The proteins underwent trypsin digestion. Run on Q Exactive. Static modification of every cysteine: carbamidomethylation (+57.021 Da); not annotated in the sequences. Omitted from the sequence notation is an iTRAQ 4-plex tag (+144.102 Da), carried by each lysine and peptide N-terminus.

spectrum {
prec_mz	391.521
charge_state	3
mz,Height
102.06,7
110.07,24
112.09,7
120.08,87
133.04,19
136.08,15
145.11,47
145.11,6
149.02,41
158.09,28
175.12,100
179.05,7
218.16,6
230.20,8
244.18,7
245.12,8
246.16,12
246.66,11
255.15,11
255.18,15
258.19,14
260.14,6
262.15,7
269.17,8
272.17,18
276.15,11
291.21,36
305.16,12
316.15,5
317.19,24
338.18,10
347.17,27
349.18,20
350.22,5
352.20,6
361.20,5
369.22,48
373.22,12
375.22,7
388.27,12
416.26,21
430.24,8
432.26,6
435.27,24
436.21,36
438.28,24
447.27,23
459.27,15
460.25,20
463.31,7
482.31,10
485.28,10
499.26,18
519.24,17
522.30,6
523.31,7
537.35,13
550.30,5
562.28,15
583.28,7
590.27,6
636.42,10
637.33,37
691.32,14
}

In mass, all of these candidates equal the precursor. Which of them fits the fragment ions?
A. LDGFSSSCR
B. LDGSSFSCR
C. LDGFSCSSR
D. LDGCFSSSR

Answer: D

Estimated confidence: confident
Fragment assignments: immonium R-NH3 112.09, immonium F 120.08, immonium C(cam) 133.04, tag ion 145.11, y1-NH3 158.09, y1 175.12, a1 230.20, y2-NH3 245.12, b1 258.19, y2 262.15, y3 349.18, b2 373.22, b3 430.24, y4 436.21, a4 562.28, y5 583.28, b4 590.27